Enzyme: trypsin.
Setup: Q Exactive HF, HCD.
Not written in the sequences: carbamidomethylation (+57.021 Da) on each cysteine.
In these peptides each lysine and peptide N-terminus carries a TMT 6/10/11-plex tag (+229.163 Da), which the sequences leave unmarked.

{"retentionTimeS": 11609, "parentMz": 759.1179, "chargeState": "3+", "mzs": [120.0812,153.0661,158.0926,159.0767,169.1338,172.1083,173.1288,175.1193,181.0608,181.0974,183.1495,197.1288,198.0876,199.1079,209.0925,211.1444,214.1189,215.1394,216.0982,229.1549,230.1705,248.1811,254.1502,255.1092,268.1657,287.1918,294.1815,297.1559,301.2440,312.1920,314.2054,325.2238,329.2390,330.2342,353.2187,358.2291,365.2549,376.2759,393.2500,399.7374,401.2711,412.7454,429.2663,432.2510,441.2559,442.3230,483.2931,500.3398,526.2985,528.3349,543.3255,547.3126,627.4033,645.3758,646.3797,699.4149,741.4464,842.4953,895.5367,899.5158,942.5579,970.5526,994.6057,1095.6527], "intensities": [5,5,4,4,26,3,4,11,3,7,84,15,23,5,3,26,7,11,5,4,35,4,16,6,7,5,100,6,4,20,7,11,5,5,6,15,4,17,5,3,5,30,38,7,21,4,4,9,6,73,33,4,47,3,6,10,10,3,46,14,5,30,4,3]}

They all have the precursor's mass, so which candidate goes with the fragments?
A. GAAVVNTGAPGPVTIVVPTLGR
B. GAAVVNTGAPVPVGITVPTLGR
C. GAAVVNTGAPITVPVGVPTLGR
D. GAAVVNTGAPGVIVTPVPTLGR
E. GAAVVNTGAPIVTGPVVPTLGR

C, that is, GAAVVNTGAPITVPVGVPTLGR.

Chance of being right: 0.99
Annotation: 175.12 is y1; 543.33 is y5; 699.41 is y7; 895.54 is y9; 994.61 is y10; 1095.65 is y11; 287.19 is b1; 358.23 is b2; 429.27 is b3; 528.33 is b4; 627.40 is b5; 741.45 is b6; 842.50 is b7; 899.52 is b8; 970.55 is b9; 158.09 is y1-NH3; 526.30 is y5-NH3; 330.23 is a2; 401.27 is a3; 500.34 is a4; 942.56 is a9; 254.15 is int(PVG); 294.18 is int(PIT-H2O); 312.19 is int(PIT); 314.21 is int(ITV); 353.22 is int(VPVG); 230.17 is cleaved tag